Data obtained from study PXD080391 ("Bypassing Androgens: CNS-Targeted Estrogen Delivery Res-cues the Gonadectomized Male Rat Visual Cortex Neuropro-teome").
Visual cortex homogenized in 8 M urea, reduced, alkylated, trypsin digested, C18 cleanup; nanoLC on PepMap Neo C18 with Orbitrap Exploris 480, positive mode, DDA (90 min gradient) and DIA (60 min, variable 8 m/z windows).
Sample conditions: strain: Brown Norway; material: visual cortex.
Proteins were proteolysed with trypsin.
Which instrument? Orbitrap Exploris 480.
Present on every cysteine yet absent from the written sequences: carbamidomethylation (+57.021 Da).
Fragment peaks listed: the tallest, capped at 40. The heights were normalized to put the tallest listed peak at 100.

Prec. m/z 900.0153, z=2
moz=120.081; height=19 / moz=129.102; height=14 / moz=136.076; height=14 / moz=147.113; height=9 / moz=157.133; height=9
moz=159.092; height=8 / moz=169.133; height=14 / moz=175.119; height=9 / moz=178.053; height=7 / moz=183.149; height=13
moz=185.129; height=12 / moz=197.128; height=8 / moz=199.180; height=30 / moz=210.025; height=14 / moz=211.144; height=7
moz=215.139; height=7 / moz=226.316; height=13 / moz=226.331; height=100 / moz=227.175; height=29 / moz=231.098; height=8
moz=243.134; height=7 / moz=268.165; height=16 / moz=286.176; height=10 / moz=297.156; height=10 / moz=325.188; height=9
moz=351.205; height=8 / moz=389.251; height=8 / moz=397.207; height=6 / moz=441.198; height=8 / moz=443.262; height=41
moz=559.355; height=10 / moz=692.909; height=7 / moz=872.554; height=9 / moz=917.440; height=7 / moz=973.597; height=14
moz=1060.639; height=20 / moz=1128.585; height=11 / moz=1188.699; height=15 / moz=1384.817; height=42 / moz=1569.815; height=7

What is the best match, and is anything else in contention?
ALTEPVQSTSLIGILTR (0.99)

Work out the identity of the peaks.
y1: 175.119
y3: 389.251
y5: 559.355
y8: 872.554
y9: 973.597
y10: 1060.639
y11: 1188.699
y13: 1384.817
y13 2+: 692.909
b2: 185.129
b3: 286.176
b3-H2O: 268.165
b4-H2O: 397.207
a2: 157.133
internal PVQ: 325.188